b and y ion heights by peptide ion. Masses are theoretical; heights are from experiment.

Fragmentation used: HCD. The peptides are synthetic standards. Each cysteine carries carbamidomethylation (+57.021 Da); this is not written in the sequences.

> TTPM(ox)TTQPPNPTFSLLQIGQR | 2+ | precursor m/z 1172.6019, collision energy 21
  (175.119 m/z, 7) "y1"
  (360.199 m/z, 24) "y3"
  (473.283 m/z, 10) "y4"
  (601.342 m/z, 10) "y5"
  (649.286 m/z, 7) "b6"
  (714.426 m/z, 3) "y6"
  (777.345 m/z, 55) "b7"
  (784.433 m/z, 17) "y14(2+)"
  (914.542 m/z, 7) "y8"
  (1071.554 m/z, 100) "y19(2+)"
  (1085.493 m/z, 7) "b10"
  (1259.711 m/z, 14) "y11"
  (1470.806 m/z, 3) "y13"
  (1567.859 m/z, 86) "y14"
  (1695.918 m/z, 7) "y15"

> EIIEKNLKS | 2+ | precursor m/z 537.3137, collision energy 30
  (106.050 m/z, 19) "y1"
  (234.145 m/z, 25) "y2"
  (243.134 m/z, 83) "b2"
  (416.250 m/z, 66) "y7(2+)"
  (461.272 m/z, 13) "y4"
  (472.792 m/z, 21) "y8(2+)"
  (484.792 m/z, 28) "b8(2+)"
  (485.261 m/z, 25) "b4"
  (589.367 m/z, 30) "y5"
  (613.356 m/z, 38) "b5"
  (718.409 m/z, 57) "y6"
  (831.493 m/z, 100) "y7"
  (840.483 m/z, 11) "b7"

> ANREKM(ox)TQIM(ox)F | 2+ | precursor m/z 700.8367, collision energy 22
  (313.122 m/z, 60) "y2"
  (544.779 m/z, 40) "b9(2+)"
  (618.297 m/z, 100) "b10(2+)"
  (1088.552 m/z, 40) "b9"

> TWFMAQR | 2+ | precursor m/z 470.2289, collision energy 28
  (175.119 m/z, 3) "y1"
  (288.134 m/z, 29) "b2"
  (303.178 m/z, 2) "y2"
  (374.215 m/z, 7) "y3"
  (435.203 m/z, 3) "b3"
  (505.255 m/z, 20) "y4"
  (652.324 m/z, 100) "y5"
  (838.403 m/z, 3) "y6"